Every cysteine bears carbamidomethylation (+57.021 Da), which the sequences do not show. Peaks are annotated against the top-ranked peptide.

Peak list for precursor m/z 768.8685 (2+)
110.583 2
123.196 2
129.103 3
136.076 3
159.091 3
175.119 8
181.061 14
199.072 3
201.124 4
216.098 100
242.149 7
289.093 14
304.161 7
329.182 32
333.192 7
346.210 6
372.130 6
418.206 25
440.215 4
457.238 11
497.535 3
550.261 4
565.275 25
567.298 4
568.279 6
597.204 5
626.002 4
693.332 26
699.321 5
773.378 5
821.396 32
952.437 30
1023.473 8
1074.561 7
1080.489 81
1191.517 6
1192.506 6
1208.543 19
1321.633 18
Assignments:
175.119 → y(1)
304.161 → y(2)
418.206 → y(3)
565.275 → y(4)
693.332 → y(5)
821.396 → y(6)
952.437 → y(7)
1023.473 → y(8)
1080.489 → y(9)
1208.543 → y(10)
1321.633 → y(11)
216.098 → b(2)
329.182 → b(3)
457.238 → b(4)
1191.517 → y(10)-NH3
199.072 → b(2)-NH3
440.215 → b(4)-NH3
568.279 → b(6)-NH3
699.321 → b(7)-NH3
242.149 → QL internal
Possible sequences:
1) SQLQGAMQQFNQ(+0.98)R (confidence 95%)
Modified residues: deamidation on Q12; Chemical formula: C63H101N21O22S; Theoretical neutral mass: 1535.7151 Da; Precursor mass error: +4.8 ppm; Explained intensity: 81%; Cleavages seen: 11 of 12; Species: Homo sapiens; Observed mass: 1535.722 Da

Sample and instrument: Sample source (organism): Homo sapiens. Proteolysis: trypsin. Peptides were fragmented with HCD.